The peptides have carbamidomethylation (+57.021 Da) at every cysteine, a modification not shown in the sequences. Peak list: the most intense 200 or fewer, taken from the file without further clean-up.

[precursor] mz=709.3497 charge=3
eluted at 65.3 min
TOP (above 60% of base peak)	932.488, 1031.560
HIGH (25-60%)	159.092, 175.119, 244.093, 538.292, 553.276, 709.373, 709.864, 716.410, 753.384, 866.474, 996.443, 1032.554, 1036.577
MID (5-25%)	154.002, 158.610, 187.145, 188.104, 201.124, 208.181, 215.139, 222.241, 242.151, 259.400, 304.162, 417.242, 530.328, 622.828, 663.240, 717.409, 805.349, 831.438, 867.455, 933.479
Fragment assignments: y1 = 175.119, y2 = 304.162, y3 = 417.242, y4 = 530.328, y5 = 716.410, y6 = 831.438, y7 = 932.488, y8 = 1031.560, b2 = 215.139, b8 = 996.443, a2 = 187.145, internal VT = 201.124, internal NE = 244.093, Imm-W = 159.092, y5 isotope = 717.409
Best match: ITFEDFNEVVTDWILER
Confidence: almost certain, 99%
Next best: none found
Modified residues: none
Formula: C98H144N22O31
Theoretical neutral mass: 2125.0368 Da
Matched intensity: 51%
Cleavages seen: 10 of 16
Source protein: Centrin-3 (CETN3, O15182)
Taxon: Homo sapiens
Observed mass: 2125.027 Da
Stretches of unproven order: I1-T2, F3-E8

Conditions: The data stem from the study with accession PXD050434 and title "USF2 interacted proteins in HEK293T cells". Source organism: Homo sapiens. Recorded for this sample: strain: HEK293T; material: cells; genotype: overexpression of GFP-USF2; treatment: GFP-Trap pull-down (bait GFP-USF2); extract: GFP-Trap eluate. Digest: trypsin. The instrument was Orbitrap Exploris 240, and the fragmentation method was HCD.